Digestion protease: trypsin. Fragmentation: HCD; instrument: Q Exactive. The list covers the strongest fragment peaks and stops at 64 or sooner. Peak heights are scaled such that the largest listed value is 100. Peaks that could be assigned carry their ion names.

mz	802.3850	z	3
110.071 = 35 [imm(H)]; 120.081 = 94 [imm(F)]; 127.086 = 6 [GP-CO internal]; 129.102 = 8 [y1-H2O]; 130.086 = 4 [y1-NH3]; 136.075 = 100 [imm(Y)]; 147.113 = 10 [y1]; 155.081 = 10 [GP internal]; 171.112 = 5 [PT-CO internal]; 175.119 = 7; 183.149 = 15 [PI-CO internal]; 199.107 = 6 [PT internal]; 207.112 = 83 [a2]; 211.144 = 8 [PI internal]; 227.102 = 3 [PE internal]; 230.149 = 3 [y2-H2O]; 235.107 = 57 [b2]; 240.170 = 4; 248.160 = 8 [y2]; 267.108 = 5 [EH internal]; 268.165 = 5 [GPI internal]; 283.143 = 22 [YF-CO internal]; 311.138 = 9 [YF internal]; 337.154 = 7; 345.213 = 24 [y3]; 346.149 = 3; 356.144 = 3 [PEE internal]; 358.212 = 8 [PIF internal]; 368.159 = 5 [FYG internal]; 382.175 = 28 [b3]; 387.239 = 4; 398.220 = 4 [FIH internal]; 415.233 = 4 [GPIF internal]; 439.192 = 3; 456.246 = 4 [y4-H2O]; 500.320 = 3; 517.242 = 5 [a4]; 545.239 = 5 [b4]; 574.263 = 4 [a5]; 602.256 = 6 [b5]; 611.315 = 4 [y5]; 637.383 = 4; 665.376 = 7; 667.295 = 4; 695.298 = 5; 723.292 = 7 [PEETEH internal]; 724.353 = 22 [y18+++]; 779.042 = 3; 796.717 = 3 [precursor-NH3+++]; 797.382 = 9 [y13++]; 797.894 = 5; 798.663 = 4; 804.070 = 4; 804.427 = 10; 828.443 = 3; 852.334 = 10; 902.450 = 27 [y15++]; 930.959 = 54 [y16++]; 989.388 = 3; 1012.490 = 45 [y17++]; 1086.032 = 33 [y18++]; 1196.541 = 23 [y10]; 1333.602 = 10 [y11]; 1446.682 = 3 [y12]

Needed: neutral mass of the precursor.
The calculation (m/z − 1.00728) × 3 returns 2404.133 Da.

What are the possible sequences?
AYFYGPIFIHPEETEHEPTK - near certain